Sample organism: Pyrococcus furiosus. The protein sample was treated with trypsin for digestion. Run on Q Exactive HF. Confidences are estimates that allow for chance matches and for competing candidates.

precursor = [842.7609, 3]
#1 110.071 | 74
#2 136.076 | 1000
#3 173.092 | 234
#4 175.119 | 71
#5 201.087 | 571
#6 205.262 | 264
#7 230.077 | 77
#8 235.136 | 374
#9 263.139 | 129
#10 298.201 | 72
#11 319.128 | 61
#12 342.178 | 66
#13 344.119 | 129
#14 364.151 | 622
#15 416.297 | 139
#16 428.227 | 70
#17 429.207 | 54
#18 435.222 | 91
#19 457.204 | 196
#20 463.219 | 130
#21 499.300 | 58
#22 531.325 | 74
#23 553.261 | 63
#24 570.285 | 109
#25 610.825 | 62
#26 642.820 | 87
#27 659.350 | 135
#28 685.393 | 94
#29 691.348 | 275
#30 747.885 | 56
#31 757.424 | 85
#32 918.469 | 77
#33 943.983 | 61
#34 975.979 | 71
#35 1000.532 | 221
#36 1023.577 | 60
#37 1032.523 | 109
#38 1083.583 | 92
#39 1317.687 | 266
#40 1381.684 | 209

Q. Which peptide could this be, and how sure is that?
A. AEYVIDNNLLPHM[+15.9949]GVSPEDRIK
Estimated probability: 0.99

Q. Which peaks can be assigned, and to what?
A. 110.071 (imm(H)), 136.076 (imm(Y)), 173.092 (a2), 201.087 (b2), 230.077 (int DN), 263.139 (int YV), 342.178 (int NNL), 344.119 (int DNN), 364.151 (b3), 416.297 (y3), 435.222 (a4), 457.204 (int IDNN), 463.219 (b4), 531.325 (y4), 610.825 (y11-CH4SO(2+)), 642.820 (y11(2+)), 659.350 (y12-CH4SO(2+)), 691.348 (y12(2+)), 747.885 (y13(2+)), 757.424 (y6), 918.469 (y16(2+)), 943.983 (y17-CH4SO(2+)), 975.979 (y17(2+)), 1000.532 (y9), 1032.523 (y18(2+)), 1083.583 (y10-CH4SO), 1317.687 (y12-CH4SO), 1381.684 (y12)